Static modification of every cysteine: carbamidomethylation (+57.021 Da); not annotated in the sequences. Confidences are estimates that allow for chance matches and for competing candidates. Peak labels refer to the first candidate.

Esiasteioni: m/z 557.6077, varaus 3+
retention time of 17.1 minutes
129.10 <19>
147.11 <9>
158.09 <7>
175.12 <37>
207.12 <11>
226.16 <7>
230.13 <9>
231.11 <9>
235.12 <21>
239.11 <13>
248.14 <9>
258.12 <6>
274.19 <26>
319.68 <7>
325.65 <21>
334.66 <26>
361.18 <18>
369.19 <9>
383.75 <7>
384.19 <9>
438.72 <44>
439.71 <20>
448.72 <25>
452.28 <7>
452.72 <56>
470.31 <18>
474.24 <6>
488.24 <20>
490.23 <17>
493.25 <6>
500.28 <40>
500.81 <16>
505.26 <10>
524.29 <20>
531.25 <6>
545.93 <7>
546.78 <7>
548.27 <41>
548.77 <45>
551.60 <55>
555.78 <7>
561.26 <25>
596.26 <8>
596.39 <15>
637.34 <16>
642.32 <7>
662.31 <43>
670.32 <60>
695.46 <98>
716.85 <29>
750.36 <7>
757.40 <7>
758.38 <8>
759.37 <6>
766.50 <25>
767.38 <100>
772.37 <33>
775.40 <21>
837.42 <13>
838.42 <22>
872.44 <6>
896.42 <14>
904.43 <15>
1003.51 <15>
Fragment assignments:
y1-NH3 158.09
y1 175.12
b2 239.11
b6-H2O++ 325.65
b6++ 334.66
y3 361.18
b7++ 384.19
b8-H2O++ 439.71
b8++ 448.72
y8++ 452.72
y4 490.23
y9-H2O++ 493.25
b9++ 505.26
b10-H2O++ 546.78
parent-H2O+++ 551.60
b10++ 555.78
y5 561.26
y6 662.31
y13++ 716.85
b7-NH3 750.36
b7 767.38
y7 775.40
b8 896.42
y8 904.43
y9 1003.51
Leading candidate: HTGRTDVELTAEGER
Confidence: 0.99
Other candidates: nothing close
Modifications: none | Precursor error: -0.4 ppm | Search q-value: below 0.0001 | From protein: Phosphoglycerate mutase family protein (FRAAL1530, Q0RQI8) | Protein positions: 26-40 | Species: Frankia alni | Precursor neutral mass: 1669.801 Da | Order not fixed by the main ion series: H1-T2, G3-D6, G13-E14
Probably co-isolated: RPDATEPHAPKPVRV, 3+, precursor 557.31. Ions: y2 274.19, b3 369.19, y4 470.31, b6 670.32, y6 695.46

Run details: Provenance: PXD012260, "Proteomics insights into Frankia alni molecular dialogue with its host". Material from Frankia alni ACN14a was analysed. Proteins were subjected to digestion with trypsin. Measured on Q Exactive.